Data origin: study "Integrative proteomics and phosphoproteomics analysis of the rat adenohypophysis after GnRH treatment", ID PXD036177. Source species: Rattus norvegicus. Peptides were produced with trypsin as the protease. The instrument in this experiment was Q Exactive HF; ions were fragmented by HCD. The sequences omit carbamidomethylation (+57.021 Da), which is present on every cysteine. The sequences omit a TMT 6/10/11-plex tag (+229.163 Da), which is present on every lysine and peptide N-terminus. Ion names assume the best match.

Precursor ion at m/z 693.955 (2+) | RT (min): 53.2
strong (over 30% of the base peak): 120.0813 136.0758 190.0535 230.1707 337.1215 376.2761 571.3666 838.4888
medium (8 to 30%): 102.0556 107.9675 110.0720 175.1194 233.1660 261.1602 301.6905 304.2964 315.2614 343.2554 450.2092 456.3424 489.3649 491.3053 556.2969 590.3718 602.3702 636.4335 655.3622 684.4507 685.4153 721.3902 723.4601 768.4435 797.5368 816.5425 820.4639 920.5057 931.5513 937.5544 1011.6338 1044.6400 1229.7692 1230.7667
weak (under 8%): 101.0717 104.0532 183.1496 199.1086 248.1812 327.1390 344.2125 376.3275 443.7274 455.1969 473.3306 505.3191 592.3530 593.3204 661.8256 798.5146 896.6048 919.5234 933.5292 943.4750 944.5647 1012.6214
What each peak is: intact tag 230.17, a1+ 315.26, b1+ 343.26, y1+ 376.28, b2+ 456.34, y2+ 491.31, b3+ 571.37, y3+ 590.37, b4+ 684.45, b5+ 797.54, y5+ 816.54, b6+ 896.60, b7+ 1011.63
Best hit: LLDLLVDK
Estimated confidence: 99%
Next best: n/a
Modified residues: only the fixed ones; Molecular formula: C59[13C]8H117N11[15N]2O17; Calculated monoisotopic mass: 1385.8899 Da; Share of listed intensity explained: 34%; Backbone bonds with an ion: 7 of 7; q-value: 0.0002; Protein's organism: Rattus norvegicus; Measured neutral mass: 1385.895 Da; Residues the ladder does not order: none